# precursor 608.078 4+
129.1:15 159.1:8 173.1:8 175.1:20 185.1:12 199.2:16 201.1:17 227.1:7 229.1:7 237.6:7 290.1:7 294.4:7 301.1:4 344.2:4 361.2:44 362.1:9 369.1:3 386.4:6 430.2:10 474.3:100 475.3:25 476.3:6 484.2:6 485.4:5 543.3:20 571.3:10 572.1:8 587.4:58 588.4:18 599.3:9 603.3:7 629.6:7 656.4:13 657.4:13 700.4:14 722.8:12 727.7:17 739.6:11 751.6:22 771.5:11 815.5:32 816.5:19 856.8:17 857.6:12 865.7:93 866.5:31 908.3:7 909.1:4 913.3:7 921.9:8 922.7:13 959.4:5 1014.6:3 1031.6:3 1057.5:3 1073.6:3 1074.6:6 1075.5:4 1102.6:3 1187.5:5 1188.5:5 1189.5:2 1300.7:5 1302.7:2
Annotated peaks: [(175.1, "y1 +R"), (290.1, "y2 +D"), (361.2, "y3 +A"), (474.3, "y4 +L"), (237.6, "y4^2+"), (587.4, "y5 +I"), (294.4, "y5^2+"), (700.4, "y6 +I"), (815.5, "y7 +D"), (173.1, "b2 +TA"), (301.1, "b3 +K"), (430.2, "b4 +E"), (543.3, "b5 +I"), (656.4, "b6 +I"), (771.5, "b7 +D"), (386.4, "b7^2+"), (1073.6, "b10 +NTS"), (751.6, "b14^2+"), (865.7, "b16^2+ +ID"), (344.2, "y3-17"), (722.8, "b13^2+ or y13^2+"), (856.8, "b16-18^2+ or b16-17^2+"), (362.1, "y3 isotope"), (475.3, "y4 isotope"), (588.4, "y5 isotope"), (816.5, "y7 isotope")]
Possible sequences:
1. TAKEIIDNTSKENGIDIILADR - 99%
Mods: none | Molecular formula: C103H177N29O38 | Theoretical neutral mass: 2428.2809 Da | Matched intensity: 65% | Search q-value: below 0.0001 | Protein match: Unconventional myosin-X (Myo10, F8VQB6) | Location: 1269-1290 | Observed mass: 2428.283 Da | Residues the ladder does not order: T1-A2, N8-S10, K11-G14

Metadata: Organism: Mus musculus. The sample: strain: TX1072 female embryonic stem cell line or derived clone; material: embryonic stem cell nuclear extract; extract: anti-FLAG immunoprecipitation, on-bead digest. Cleavage enzyme: trypsin. Acquisition details: instrument Orbitrap Fusion, fragmentation HCD. MS2 resolution: low (0.5 m/z tolerance).